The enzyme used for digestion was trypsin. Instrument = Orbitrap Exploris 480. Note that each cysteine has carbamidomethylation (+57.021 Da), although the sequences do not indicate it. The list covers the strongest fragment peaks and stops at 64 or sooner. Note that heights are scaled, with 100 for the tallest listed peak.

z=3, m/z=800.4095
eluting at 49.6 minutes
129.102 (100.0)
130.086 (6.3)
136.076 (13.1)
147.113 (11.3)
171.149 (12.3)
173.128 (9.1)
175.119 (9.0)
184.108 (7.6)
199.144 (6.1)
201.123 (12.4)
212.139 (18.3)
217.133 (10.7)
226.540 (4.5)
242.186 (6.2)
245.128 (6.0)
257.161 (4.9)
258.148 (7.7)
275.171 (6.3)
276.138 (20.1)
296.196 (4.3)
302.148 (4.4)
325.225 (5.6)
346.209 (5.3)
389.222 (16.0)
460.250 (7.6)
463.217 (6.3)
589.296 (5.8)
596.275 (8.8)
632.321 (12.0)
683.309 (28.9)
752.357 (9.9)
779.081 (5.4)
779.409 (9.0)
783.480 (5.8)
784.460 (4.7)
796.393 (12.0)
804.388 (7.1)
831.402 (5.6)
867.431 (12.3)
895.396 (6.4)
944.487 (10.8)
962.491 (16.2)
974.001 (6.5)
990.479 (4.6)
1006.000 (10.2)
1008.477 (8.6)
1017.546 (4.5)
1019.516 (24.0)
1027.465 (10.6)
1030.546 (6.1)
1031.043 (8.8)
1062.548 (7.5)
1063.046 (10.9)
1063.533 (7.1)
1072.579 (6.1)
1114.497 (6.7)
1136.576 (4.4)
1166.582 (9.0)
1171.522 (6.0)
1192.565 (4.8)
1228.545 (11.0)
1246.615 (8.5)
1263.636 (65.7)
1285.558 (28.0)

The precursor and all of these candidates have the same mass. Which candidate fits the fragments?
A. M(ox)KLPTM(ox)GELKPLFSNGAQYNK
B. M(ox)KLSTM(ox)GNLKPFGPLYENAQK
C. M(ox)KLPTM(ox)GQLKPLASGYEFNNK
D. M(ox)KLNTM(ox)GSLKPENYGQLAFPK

Candidate B: M(ox)KLSTM(ox)GNLKPFGPLYENAQK. Ion matches (b and y): 5 for A, 18 for B, 5 for C and 11 for D.

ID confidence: secure, 99%
Marked peaks:
129.10 → y_1-H2O
130.09 → y_1-NH3
136.08 → imm. Y
147.11 → y_1
212.14 → b_2-CH4SO
217.13 → int PF-CO
242.19 → int KL
245.13 → int PF
257.16 → y_2-H2O
258.15 → y_2-NH3
275.17 → y_2
276.14 → b_2
302.15 → int PFG
325.23 → b_3-CH4SO
346.21 → y_3
389.22 → b_3
460.25 → y_4
589.30 → y_5
632.32 → y_11++
752.36 → y_6
831.40 → b_8-CH4SO
895.40 → b_8
944.49 → y_8-H2O
962.49 → y_8
974.00 → y_18-CH4SO++
990.48 → b_9-H2O
1006.00 → y_18++
1008.48 → b_9
1019.52 → y_9
1030.55 → y_19-CH4SO++
1031.04 → y_19-CH4SO++ isotope
1062.55 → y_19++
1063.05 → y_19++ isotope
1072.58 → b_10-CH4SO
1136.58 → b_10
1166.58 → y_10
1246.62 → y_11-NH3
1263.64 → y_11
Likely interfering peptide: ISIGGGSCAISGGYGSR/2 at m/z 799.88, with y_1 175.12, b_2 201.12, y_6 596.28, y_7 683.31, y_8 796.39, y_9 867.43, y_10 1027.47, y_11 1114.50, y_12 1171.52, y_14 1285.56